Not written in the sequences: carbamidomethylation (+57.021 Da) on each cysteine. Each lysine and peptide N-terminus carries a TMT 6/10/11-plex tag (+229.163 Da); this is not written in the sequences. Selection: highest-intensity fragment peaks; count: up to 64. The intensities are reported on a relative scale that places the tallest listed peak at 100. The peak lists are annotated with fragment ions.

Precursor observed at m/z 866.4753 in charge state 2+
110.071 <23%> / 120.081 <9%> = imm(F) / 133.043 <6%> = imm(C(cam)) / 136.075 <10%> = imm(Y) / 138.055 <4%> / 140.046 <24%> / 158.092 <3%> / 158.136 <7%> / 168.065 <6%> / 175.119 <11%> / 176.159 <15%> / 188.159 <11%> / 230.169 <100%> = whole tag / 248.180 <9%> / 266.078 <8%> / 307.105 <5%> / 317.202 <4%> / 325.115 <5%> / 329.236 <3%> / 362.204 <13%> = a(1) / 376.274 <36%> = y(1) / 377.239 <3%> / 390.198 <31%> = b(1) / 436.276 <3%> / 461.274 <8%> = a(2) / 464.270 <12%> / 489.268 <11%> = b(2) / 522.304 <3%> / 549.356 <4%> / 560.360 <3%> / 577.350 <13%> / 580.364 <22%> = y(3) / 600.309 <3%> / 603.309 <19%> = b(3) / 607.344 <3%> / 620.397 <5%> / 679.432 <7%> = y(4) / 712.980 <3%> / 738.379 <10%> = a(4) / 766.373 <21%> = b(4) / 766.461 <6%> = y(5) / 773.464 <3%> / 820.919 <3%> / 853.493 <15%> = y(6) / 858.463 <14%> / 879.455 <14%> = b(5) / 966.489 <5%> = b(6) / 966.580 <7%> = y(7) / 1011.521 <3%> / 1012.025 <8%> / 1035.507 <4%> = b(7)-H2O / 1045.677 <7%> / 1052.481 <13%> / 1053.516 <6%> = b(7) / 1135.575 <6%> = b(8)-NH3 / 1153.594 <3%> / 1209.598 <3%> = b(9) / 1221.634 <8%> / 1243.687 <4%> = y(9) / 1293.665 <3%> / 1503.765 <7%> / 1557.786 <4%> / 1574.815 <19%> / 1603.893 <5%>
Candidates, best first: {"CVNYISSVGFK": 0.99}
Mods: only the fixed ones | Calculated mass: 1730.9431 Da | Mass error: -4.1 ppm | Bonds covered: 10 of 10 | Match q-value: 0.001 | Protein match: Phosphoinositide phospholipase C (NEMVEDRAFT_v1g114299, A7SDH9) | Protein positions: 406-416 | Species: Nematostella vectensis | Precursor neutral mass: 1730.936 Da

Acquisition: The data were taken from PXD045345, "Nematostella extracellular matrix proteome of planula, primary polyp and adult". This sample is of Nematostella vectensis origin. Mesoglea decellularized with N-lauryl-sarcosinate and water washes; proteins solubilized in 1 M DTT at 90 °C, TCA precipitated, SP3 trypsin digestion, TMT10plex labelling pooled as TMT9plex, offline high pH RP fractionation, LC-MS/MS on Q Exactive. The sample was digested using trypsin. The instrument in this experiment was Q Exactive.